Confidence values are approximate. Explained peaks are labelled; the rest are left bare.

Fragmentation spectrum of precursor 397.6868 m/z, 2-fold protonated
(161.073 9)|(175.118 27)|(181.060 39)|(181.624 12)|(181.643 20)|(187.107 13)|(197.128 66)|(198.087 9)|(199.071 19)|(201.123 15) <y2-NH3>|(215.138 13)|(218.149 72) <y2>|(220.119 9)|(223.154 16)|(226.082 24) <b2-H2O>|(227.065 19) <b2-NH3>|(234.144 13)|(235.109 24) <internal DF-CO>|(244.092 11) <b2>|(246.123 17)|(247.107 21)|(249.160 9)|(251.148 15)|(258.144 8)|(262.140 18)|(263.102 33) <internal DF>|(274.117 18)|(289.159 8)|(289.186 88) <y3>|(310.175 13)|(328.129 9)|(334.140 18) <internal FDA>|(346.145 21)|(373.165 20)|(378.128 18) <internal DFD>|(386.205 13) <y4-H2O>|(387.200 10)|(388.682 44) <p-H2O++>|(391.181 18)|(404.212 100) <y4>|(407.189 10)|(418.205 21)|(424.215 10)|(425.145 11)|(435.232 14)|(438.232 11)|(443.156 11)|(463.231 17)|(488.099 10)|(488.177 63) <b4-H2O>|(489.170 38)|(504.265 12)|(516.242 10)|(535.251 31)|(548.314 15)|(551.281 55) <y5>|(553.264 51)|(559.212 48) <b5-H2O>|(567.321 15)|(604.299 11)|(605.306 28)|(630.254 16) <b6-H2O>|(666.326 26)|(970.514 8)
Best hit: QDFDAAK [0.90]
Elemental formula: C34H51N9O13
Calculated mass: 793.3606 Da
Matched intensity: 44%
Cleavages seen: 4 of 6
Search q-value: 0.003
From protein: Reduced viability upon starvation protein 161 (RVS161, P25343)
Residues: 142-148
Protein's organism: Saccharomyces cerevisiae
Neutral mass: 793.359 Da

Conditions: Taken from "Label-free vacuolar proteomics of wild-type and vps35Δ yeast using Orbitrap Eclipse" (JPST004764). Biological source: Saccharomyces cerevisiae. Conditions of this sample: strain: BY4741; material: isolated vacuoles; genotype: vps35 deletion; time: stationary phase. Proteolytic enzyme: trypsin. Tandem mass spectra were obtained on Orbitrap Eclipse by means of HCD fragmentation.